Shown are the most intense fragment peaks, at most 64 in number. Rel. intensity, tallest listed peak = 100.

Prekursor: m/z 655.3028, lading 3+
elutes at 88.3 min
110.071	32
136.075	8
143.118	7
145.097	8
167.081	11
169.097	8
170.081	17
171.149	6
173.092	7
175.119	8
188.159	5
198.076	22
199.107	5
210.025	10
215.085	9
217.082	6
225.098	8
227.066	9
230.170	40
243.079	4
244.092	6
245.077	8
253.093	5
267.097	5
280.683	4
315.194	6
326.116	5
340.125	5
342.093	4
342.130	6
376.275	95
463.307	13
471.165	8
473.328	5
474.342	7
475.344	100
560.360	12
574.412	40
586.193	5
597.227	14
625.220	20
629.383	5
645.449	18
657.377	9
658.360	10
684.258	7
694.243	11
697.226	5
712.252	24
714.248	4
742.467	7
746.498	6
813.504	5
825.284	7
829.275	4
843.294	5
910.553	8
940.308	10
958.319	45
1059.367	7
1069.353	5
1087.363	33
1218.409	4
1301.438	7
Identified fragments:
110.071,Imm-H
145.097,TA-CO internal
173.092,TA internal
217.082,a2
225.098,HS internal
227.066,b2-H2O
230.170,whole tag
244.092,DQ internal
245.077,b2
253.093,DH internal
340.125,DHS internal
376.275,y1
471.165,DHSM internal
475.344,y2
574.412,y3
597.227,a5
625.220,b5
645.449,y4
684.258,a6
694.243,b6-H2O
712.252,b6
746.498,y5
825.284,b7-H2O
843.294,b7
940.308,b8-H2O
958.319,b8
1059.367,a9
1069.353,b9-H2O
1087.363,b9
1218.409,b10
1301.438,b11-H2O
Proposed peptide: (ac)-SDQDHSMDEMTAVVK(tmt)
Confidence: 0.99
Could also be: none
Mods: acetylation on the N-terminus and a TMT 6/10/11-plex tag on K15; Elemental formula: C77[13C]4H131N20[15N]O31S2; Monoisotopic mass: 1962.8866 Da; Precursor mass error: -0.0 ppm; Bonds covered: 11 of 14; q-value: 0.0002; Protein: Transcription factor Sp1 (SP1, P08047); Organism: Homo sapiens

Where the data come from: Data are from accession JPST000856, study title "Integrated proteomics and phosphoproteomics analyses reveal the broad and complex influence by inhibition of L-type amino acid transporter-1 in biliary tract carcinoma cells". The specimen is from Homo sapiens. Sample details: strain: KKU-213; material: biliary tract cancer cells; extract: whole proteome. Peptides were produced with trypsin as the protease. Which instrument? Q Exactive.